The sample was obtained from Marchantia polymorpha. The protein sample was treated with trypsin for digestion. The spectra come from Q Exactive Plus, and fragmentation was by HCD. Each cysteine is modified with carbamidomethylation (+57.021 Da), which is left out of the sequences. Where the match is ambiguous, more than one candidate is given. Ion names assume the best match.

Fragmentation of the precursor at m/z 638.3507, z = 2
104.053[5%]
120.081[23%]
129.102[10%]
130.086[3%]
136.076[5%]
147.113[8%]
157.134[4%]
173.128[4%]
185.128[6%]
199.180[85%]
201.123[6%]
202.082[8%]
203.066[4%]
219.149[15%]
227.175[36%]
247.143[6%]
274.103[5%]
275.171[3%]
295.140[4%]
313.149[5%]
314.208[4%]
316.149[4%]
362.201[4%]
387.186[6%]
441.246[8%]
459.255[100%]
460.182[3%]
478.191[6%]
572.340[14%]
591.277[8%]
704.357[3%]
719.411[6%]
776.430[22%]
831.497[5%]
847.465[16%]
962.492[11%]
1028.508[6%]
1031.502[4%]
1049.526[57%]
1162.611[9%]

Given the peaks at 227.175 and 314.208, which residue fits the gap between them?
Taking the difference yields 87.033, in agreement with serine (S), residue mass 87.032.

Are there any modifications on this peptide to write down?
No, none to report.

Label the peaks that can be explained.
147.11 -> y1 | 275.17 -> y2 | 362.20 -> y3 | 459.26 -> y4 | 572.34 -> y5 | 719.41 -> y6 | 776.43 -> y7 | 847.47 -> y8 | 962.49 -> y9 | 1049.53 -> y10 | 1162.61 -> y11 | 227.18 -> b2 | 314.21 -> b3 | 704.36 -> b7 | 129.10 -> y1-H2O | 130.09 -> y1-NH3 | 441.25 -> y4-H2O | 199.18 -> a2 | 173.13 -> internal LS-CO | 201.12 -> internal LS | 203.07 -> internal SD | 274.10 -> internal SDA | 295.14 -> internal PSQ-H2O | 313.15 -> internal PSQ | 316.15 -> internal LSD | 387.19 -> internal LSDA | 120.08 -> Imm-F

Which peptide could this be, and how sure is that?
ILSDAGFIPSQK [high]

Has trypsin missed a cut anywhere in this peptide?
Missed sites: 0.

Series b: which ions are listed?
b2, b3 and b7.

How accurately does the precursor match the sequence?
Compared with the calculated m/z (638.3508), the error amounts to -0.2 ppm.